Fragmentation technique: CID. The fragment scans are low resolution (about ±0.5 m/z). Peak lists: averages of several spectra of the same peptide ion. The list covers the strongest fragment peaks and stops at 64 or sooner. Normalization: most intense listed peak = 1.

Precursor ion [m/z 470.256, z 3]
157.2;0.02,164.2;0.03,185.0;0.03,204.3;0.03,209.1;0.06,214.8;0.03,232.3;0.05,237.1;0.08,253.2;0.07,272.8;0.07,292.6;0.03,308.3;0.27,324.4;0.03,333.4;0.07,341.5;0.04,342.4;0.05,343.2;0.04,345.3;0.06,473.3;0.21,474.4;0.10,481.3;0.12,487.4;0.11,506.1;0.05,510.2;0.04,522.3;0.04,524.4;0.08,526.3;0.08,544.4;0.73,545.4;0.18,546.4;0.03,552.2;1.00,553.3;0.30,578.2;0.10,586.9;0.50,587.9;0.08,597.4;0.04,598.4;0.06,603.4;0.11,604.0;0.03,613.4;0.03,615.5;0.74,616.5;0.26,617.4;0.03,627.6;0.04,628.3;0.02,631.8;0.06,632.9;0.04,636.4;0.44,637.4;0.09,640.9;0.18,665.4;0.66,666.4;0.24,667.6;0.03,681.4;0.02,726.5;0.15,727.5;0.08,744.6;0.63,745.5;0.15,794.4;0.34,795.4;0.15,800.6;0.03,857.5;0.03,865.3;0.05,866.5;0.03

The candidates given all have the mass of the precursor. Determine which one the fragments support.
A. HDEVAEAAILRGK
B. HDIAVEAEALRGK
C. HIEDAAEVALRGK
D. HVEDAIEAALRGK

Result: D, HVEDAIEAALRGK. Matched fragment ions of the b and y series: 13 for A, 14 for B, 10 for C and 20 for D.

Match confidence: high
Ions assigned: 204.3: y2 | 209.1: a2 | 237.1: b2 | 308.3: y6++ | 333.4: b6++ | 473.3: y4 | 481.3: b4 | 522.3: y10++ | 544.4: y5 | 545.4: y5 13C | 552.2: b5 | 553.3: b5 13C | 586.9: y11++ | 603.4: b11++ | 615.5: y6 | 616.5: y6 13C | 636.4: y12++ | 665.4: b6 | 666.4: b6 13C | 726.5: y7-H2O | 727.5: y7-H2O 13C | 744.6: y7 | 745.5: y7 13C | 794.4: b7 | 795.4: b7 13C | 857.5: y8